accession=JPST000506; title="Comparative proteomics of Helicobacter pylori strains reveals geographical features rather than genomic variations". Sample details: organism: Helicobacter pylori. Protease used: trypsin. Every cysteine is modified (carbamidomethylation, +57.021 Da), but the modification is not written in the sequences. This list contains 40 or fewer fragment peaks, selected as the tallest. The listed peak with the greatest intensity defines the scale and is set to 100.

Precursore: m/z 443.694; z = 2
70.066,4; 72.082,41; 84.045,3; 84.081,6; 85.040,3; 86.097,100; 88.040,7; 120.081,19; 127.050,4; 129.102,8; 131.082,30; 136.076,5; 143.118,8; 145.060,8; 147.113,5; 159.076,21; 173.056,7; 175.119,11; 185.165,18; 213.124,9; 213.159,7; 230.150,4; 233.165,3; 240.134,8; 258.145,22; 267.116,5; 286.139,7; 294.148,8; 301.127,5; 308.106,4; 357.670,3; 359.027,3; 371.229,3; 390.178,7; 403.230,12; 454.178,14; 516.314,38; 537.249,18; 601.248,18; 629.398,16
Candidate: DGLFCM[Oxidation]K, probability 99%
PTMs: oxidation on M6; Molecular formula: C37H59N9O12S2; Calculated monoisotopic mass: 885.3725 Da; Explained intensity: 52%; Source protein: Bifunctional DNA-directed RNA polymerase subunit beta-beta' (rpoBC, O25806); Residues: 1433-1439; Observed mass: 885.373 Da; Order not fixed by the main ion series: D1-G2
Peaks accounted for:
- 84.08: imm(K-NH3)
- 86.10: imm(L/I)
- 88.04: a1
- 120.08: imm(F)
- 129.10: y1-H2O
- 145.06: a2
- 147.11: y1
- 173.06: b2
- 230.15: y2-CH4SO
- 258.15: a3
- 286.14: b3
- 294.15: y2
- 301.13: y4++
- 308.11: internal FC
- 357.67: y5++
- 390.18: y3-CH4SO
- 454.18: y3
- 537.25: y4-CH4SO
- 601.25: y4
Probable second peptide in the scan: SAVILVER, charge 2, m/z 443.77; its peaks: b2 159.08, y1 175.12, b4 371.23, y3 403.23, y4 516.31, y5 629.40